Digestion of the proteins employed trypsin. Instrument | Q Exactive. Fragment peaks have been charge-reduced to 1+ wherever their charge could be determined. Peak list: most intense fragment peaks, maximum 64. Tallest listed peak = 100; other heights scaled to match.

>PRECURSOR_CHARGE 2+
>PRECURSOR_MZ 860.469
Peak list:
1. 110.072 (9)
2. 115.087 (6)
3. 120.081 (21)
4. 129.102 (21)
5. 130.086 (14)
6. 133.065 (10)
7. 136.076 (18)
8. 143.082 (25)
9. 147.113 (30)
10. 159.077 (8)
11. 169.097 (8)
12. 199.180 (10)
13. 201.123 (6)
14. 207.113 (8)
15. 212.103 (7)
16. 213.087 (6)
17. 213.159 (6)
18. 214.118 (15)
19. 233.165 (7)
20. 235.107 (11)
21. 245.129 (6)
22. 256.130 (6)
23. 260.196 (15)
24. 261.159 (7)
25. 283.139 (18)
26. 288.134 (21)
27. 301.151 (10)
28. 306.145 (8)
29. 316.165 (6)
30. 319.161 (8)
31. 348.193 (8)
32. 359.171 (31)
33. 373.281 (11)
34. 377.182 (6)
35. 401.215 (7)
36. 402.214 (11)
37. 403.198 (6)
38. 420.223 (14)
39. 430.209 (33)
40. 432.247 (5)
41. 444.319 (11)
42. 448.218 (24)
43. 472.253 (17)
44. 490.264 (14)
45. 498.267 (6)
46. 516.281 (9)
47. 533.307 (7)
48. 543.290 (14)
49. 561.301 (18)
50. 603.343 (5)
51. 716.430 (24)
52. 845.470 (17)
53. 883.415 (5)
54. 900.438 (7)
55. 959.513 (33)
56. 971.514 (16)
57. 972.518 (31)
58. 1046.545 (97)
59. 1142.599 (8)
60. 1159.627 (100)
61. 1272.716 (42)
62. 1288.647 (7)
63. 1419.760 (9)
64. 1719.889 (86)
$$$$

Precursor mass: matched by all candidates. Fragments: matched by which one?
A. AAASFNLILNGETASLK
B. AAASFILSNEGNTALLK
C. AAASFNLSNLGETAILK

Choice B (AAASFILSNEGNTALLK).

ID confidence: 0.99
Fragment annotation: 115.087 a2; 120.081 imm F; 129.102 y1-H2O; 130.086 y1-NH3; 143.082 b2; 147.113 y1; 159.077 int(AS); 201.123 int(LS); 207.113 int(SF-CO); 214.118 b3; 233.165 int(FI-CO); 235.107 int(SF); 260.196 y2; 261.159 int(FI); 283.139 b4-H2O; 288.134 int(ASF-H2O); 301.151 b4; 306.145 int(ASF); 348.193 int(SFI); 373.281 y3; 377.182 int(AASF); 420.223 a5; 430.209 b5-H2O; 444.319 y4; 448.218 b5; 533.307 a6; 543.290 b6-H2O; 561.301 b6; 716.430 y7; 845.470 y8; 959.513 y9; 1046.545 y10; 1142.599 y11-NH3; 1159.627 y11; 1272.716 y12